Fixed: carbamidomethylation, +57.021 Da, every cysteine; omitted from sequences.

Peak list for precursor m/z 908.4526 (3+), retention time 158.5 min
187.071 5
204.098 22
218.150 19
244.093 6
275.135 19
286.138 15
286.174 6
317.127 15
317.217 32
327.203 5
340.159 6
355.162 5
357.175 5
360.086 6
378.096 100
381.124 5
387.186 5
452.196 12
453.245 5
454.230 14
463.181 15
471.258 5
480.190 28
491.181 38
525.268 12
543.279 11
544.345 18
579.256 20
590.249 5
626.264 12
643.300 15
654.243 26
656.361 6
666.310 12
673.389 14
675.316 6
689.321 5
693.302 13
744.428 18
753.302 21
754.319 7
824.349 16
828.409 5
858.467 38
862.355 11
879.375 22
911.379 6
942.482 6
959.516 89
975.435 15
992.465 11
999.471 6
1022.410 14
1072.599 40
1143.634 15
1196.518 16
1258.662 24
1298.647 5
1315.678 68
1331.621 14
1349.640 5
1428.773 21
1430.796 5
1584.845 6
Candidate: DDM(ox)IYVASEVGVLGDAITNAENIVAK (confidence 0.99)
Mods: oxidation on M3
Chemical formula: C117H191N29O43S
Theoretical neutral mass: 2722.3371 Da
Intensity explained: 65%
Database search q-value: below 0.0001
Neutral mass: 2722.336 Da
Annotation: 378.096 b(3)+ | 959.516 y(9)+ | 1315.678 y(13)+ | 1072.599 y(10)+ | 858.467 y(8)+ | 491.181 b(4)+ | 317.217 y(3)+ | 654.243 b(5)+ | 1258.662 y(12)+ | 1428.773 y(14)+ | 218.150 y(2)+ | 744.428 y(7)+ | 544.345 y(5)+ | 824.349 b(7)+ | 1196.518 b(11)+ | 1143.634 y(11)+ | 286.138 int EVG | 1022.410 b(9)-H2O+ | 673.389 y(6)+ | 286.174 int AIT | 360.086 b(3)-H2O+ | 1584.845 y(16)+ | 244.093 int EN | 942.482 y(9)-NH3+ | 911.379 b(8)+ | 656.361 y(6)-NH3+ | 471.258 y(9)-H2O++ | 590.249 b(5)-CH4SO+ | 357.175 int ENI | 187.071 int DA | 327.203 int NIV | 387.186 int VASE | 1298.647 y(13)-NH3+

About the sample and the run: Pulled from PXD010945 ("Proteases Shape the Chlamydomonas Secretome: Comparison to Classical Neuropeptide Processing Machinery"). Source species: Chlamydomonas reinhardtii. Experimental condition: material: soluble secretome of mating gametes; extract: SDS-PAGE gel slice, tryptic digest. The protease here was trypsin. Mass spectrometer: Orbitrap Fusion.